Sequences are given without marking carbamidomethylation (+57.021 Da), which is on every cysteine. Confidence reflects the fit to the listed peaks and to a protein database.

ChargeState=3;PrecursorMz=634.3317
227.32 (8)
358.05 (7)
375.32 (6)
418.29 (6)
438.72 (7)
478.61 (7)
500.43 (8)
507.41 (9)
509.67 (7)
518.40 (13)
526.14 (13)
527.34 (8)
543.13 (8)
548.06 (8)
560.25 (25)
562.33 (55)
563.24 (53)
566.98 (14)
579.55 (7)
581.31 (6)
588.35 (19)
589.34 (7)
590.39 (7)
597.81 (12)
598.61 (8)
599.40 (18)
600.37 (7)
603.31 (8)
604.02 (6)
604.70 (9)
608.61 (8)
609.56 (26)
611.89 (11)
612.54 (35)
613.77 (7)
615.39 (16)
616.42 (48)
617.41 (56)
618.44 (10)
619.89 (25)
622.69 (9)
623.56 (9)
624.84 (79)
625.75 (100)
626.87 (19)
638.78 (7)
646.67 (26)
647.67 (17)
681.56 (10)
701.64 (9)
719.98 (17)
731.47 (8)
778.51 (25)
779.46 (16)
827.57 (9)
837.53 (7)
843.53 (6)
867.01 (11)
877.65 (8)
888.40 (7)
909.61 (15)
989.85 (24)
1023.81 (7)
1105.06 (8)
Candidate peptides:
* K[Label:13C(6)]DIHFMPCSGLTGANIK[Label:13C(6)] (weak)
* K[Label:13C(6)]DIHFMPCSGLTGANLK[Label:13C(6)] (weak)
Mass alone cannot separate the I and L versions.
Measured neutral mass: 1899.973 Da
Peak labels under the best match:
- y(6), 609.56
- b(6), 778.51
- b(8)^2+, 518.40
- y(13)^2+, 701.64
- b(4), 500.43
- b(10)^2+, 590.39

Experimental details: The biological material was derived from Mus musculus. Sample details: strain: TtT/GF; material: cultured cells; silac mix: vehicle (light) and SB431542 TGFβ receptor I inhibitor (heavy); fraction: fraction 14. The digestion used trypsin. The experiment used LTQ Orbitrap as its mass spectrometer. Fragment masses are of low resolution, good to about 0.5 m/z.